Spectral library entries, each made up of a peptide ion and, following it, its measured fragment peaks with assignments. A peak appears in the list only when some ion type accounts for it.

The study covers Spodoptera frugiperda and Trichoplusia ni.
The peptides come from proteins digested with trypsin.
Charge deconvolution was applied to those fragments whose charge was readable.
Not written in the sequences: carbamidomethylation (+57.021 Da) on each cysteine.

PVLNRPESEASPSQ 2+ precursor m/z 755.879
130.050: 282 (y1-NH3)
147.076: 776 (y1)
157.097: 171 (int(SP-CO))
167.081: 37 (int(SP-H2O))
169.133: 393 (a2)
185.092: 325 (int(SP))
197.128: 238 (b2)
216.098: 71 (y2-H2O)
217.082: 79 (y2-NH3)
234.108: 561 (y2)
310.212: 39 (b3)
313.150: 112 (y3-H2O)
331.161: 999 (y3)
418.193: 107 (y4)
563.328: 32 (b5-NH3)
580.356: 147 (b5)
806.451: 111 (b7)
893.482: 37 (b8)
994.531: 111 (a9)
1022.526: 361 (b9)
1065.567: 168 (a10)
1093.563: 343 (b10)
1152.600: 742 (a11)
1162.584: 560 (b11-H2O)
1180.596: 817 (b11)
1201.541: 75 (y11)
1296.613: 34 (y12-H2O)
1314.628: 181 (y12)
1336.683: 89 (a13)
1346.665: 66 (b13-H2O)
1364.678: 74 (b13)
Reliability: 99%

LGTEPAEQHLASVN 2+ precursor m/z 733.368
110.072: 260 (imm. H)
133.061: 978 (y1)
153.102: 143 (b2-H2O)
171.113: 511 (b2)
232.129: 223 (y2)
254.150: 999 (b3-H2O)
270.109: 365 (int(GTE-H2O))
272.160: 718 (b3)
288.119: 135 (int(GTE))
298.140: 150 (int(EPA))
373.206: 222 (a4)
383.192: 565 (b4-H2O)
401.203: 155 (b4)
426.198: 173 (int(PAEQ))
563.258: 495 (int(PAEQH))
640.341: 173 (y6)
676.341: 774 (int(PAEQHL))
945.444: 246 (b9-H2O)
963.450: 129 (b9)
1048.513: 369 (y10-NH3)
1065.532: 675 (y10)
Reliability: 99%

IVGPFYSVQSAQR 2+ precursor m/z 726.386
120.081: 394 (imm. F)
127.087: 295 (int(GP-CO))
136.076: 362 (imm. Y)
155.082: 455 (int(GP))
158.092: 28 (y1-NH3)
175.119: 190 (y1)
185.165: 536 (a2)
213.160: 152 (b2)
217.134: 273 (int(PF-CO))
245.129: 175 (int(PF))
270.182: 52 (b3)
286.150: 38 (y2-NH3)
287.135: 29 (int(QSA))
302.150: 286 (int(GPF))
303.178: 25 (y2)
350.172: 43 (int(YSV))
374.216: 71 (y3)
408.193: 54 (int(PFY))
461.247: 200 (y4)
465.215: 47 (int(GPFY))
571.299: 29 (y5-H2O)
572.283: 58 (y5-NH3)
589.306: 318 (y5)
688.374: 299 (y6)
757.393: 29 (y7-H2O)
775.406: 999 (y7)
920.454: 29 (y8-H2O)
938.470: 861 (y8)
1067.527: 25 (y9-H2O)
1085.538: 371 (y9)
1182.593: 268 (y10)
1221.608: 41 (y11-H2O)
1239.614: 751 (y11)
1338.688: 26 (y12)
Reliability: 99%